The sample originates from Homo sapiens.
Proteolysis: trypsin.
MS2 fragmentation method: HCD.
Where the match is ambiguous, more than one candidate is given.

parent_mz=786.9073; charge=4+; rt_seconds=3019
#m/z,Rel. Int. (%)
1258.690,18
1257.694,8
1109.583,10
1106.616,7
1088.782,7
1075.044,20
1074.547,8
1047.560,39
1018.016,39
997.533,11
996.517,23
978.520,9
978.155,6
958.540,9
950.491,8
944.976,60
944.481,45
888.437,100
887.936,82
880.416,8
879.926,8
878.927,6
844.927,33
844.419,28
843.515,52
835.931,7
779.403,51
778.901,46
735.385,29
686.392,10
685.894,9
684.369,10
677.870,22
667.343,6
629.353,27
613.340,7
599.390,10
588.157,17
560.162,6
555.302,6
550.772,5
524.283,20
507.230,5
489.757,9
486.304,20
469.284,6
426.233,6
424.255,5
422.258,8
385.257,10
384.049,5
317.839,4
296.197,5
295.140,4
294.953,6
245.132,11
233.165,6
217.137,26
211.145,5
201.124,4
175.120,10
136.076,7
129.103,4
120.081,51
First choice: LLSQNQPSQIFLSMSDNFRPVQPLNNR via the M+1 peak 90%
Calculated mass: 3142.5982 Da
Explained intensity: 62%
Backbone bonds with an ion: 11 of 26
Protein match: Carbonic anhydrase-related protein 10 (CA10, Q9NS85)
Organism: Homo sapiens
Order not fixed by the main ion series: L1-Q6, P7-Q9, N17-Q22, P23-N26
Ion assignments:
888.437 y15++ iso1
887.936 y15++
944.976 y16++ iso1
779.403 y13++ iso1
120.081 F immonium
778.901 y13++
944.481 y16++
1018.016 y17++
844.927 y14++ iso1
735.385 y12++
844.419 y14++
996.517 b9+
677.870 y11++
1075.044 y18++ iso1
684.369 b6+
175.120 y1+
686.392 int(PSQIFL)
1109.583 b10+
1074.547 y18++
613.340 y5+
878.927 y15-H2O++
667.343 b6-NH3+
426.233 int(PSQI)
296.197 b3-H2O+
424.255 b4-H2O+